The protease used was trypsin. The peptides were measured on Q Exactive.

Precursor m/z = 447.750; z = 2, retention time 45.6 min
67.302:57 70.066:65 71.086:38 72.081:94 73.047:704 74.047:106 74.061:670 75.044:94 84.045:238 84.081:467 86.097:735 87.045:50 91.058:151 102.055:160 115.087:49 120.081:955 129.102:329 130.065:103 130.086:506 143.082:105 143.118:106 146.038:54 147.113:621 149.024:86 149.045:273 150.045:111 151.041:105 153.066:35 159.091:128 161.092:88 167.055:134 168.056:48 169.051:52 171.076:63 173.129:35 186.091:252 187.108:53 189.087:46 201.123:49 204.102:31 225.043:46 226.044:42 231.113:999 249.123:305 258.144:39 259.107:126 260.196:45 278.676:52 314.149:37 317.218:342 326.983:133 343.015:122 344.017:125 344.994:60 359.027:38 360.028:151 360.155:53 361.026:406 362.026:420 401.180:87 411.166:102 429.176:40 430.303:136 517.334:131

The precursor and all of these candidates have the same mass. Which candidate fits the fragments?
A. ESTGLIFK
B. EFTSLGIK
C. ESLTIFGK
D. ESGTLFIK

Choice B (EFTSLGIK).

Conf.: high, 99%
Explained peaks:
ion	m/z
y1+	147.11
y2+	260.20
y3+	317.22
y4+	430.30
y5+	517.33
y1-H2O+	129.10
y1-NH3+	130.09
b2-H2O+	259.11
b3-H2O+	360.16
a1+	102.06
a2+	249.12
internal SLG	258.14
immonium T	74.06
immonium E-H2O	84.05
immonium K-NH3	84.08
immonium L/I	86.10
immonium F	120.08